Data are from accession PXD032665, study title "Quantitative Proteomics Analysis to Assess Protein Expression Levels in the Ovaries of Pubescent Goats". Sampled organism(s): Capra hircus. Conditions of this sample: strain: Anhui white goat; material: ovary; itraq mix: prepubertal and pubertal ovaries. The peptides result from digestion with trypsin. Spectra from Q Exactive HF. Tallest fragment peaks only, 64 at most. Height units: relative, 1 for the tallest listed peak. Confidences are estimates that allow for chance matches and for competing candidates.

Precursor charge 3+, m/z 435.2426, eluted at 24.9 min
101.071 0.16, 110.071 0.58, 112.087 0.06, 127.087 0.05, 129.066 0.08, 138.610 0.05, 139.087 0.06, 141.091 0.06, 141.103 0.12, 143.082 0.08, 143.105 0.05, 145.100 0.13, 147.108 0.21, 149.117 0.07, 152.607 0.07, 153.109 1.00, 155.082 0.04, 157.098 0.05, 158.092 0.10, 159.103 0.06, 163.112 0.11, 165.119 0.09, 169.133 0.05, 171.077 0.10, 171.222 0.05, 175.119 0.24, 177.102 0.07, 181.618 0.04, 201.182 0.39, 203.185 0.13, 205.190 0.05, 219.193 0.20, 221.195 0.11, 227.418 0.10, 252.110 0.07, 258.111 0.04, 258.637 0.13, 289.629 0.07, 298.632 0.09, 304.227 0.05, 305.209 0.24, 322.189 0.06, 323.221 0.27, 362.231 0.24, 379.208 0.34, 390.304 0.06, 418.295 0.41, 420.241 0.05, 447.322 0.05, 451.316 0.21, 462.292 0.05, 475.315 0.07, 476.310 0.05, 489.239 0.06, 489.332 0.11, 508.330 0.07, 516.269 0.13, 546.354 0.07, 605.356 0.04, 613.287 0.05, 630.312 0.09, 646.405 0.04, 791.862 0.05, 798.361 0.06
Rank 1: [iTRAQ8plex]-LAGQNHGFR
Estimated confidence: 99%
Also possible: none
Calculated monoisotopic mass: 1302.7100 Da
Backbone bonds with an ion: 8 of 8
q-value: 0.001
Species: Capra hircus
Neutral mass: 1302.706 Da
Labelled peaks:
101.071	imm. Q
110.071	imm. H
112.087	imm. R-NH3
158.092	y1-NH3
175.119	y1
258.637	y4++
322.189	y2
379.208	y3
390.304	a1
418.295	b1
489.332	b2
516.269	y4
546.354	b3
613.287	y5-NH3
630.312	y5
798.361	y7-NH3